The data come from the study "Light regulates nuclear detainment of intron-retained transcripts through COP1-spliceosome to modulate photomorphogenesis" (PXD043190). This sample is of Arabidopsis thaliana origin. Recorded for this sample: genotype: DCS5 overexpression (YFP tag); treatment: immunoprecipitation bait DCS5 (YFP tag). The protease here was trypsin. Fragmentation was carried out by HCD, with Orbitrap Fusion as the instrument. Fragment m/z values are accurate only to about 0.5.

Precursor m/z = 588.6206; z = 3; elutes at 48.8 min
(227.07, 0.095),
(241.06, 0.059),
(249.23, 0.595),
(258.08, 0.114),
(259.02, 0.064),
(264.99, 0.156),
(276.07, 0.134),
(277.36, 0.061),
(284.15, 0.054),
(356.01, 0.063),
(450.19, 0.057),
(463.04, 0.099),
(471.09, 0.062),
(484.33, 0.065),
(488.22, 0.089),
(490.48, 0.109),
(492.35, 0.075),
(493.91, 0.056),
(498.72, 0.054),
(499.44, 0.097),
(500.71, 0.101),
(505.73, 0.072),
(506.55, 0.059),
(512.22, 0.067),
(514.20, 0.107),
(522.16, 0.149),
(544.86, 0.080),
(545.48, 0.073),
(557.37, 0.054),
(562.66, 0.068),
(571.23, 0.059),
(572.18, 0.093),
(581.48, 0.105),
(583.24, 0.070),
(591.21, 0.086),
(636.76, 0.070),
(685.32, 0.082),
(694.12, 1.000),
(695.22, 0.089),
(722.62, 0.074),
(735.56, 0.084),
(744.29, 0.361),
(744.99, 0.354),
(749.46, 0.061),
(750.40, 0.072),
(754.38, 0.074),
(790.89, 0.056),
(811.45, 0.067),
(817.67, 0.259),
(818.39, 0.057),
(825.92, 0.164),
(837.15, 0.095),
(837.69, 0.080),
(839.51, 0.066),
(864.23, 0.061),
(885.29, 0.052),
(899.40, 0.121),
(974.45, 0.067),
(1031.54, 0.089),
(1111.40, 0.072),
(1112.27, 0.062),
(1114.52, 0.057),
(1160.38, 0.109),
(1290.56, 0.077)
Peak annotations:
694.12	y(12) 2+
249.23	a(2)
744.29	y(13) 2+
744.99	b(13) 2+
825.92	y(14) 2+
276.07	y(2)
258.08	y(2)-H2O
1160.38	y(10)
581.48	b(10) 2+
463.04	y(12) 3+
837.15	y(7)
1031.54	y(9)
488.22	y(4)
685.32	y(12)-NH3 2+ or y(12)-H2O 2+
750.40	y(6)
974.45	y(8)
498.72	b(9)-H2O 2+
Best hit: IYTPEEGHSFDIVEK (0.99)
Mods: none
Mass error: -0.8 ppm
Intensity explained: 49%
Bond coverage: 11 of 14
Precursor neutral mass: 1762.840 Da
Specificity: one end was not made by the enzyme